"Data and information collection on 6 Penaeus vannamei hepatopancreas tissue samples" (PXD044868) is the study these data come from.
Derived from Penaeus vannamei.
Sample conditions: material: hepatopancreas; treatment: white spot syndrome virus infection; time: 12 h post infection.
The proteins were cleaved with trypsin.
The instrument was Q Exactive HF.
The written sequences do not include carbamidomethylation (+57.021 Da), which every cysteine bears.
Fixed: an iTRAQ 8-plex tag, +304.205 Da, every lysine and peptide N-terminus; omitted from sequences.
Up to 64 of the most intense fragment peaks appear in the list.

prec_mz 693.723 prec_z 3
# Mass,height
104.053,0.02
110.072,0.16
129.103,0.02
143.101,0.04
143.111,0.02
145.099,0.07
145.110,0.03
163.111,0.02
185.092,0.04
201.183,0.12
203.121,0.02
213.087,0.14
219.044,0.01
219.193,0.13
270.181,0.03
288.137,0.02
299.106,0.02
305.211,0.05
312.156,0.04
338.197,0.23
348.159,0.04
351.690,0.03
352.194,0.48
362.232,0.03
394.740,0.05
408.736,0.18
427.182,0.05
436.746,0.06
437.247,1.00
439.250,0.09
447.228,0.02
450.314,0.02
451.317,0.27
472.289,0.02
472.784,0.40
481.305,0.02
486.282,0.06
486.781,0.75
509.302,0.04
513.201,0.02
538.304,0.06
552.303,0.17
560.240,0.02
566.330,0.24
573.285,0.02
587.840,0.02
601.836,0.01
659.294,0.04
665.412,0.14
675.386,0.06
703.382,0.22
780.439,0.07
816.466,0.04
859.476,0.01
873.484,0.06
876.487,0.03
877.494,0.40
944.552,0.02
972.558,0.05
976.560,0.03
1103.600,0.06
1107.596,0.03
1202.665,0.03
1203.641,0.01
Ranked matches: {"GFGHIGVMVPDVDK": 0.99}
Molecular formula: C80[13C]14H151N23[15N]2O25S | Explained intensity: 71% | Cleavages seen: 11 of 13 | Species: Penaeus vannamei | Neutral mass: 2078.147 Da | Stretches of unproven order: G3-H4, V12-D13
Fragment matches: 451.32 y1 +K, 665.41 y3 +VD, 780.44 y4 +D, 877.49 y5 +P, 439.25 y5 2+, 976.56 y6 +V, 1107.60 y7 +M, 362.23 b1 +G, 509.30 b2 +F, 703.38 b4 +GH, 352.19 b4 2+, 816.47 b5 +I, 408.74 b5 2+, 873.48 b6 +G, 437.25 b6 2+, 972.56 b7 +V, 486.78 b7 2+, 1103.60 b8 +M, 552.30 b8 2+, 1202.67 b9 +V, 601.84 b9 2+, 481.31 a2, 675.39 a4, 185.09 int(PD-CO), 213.09 int(PD), 270.18 int(IGV), 288.14 int(GVM), 312.16 int(VPD), 427.18 int(PDVD), 104.05 M immonium, 110.07 H immonium, 305.21 tag ion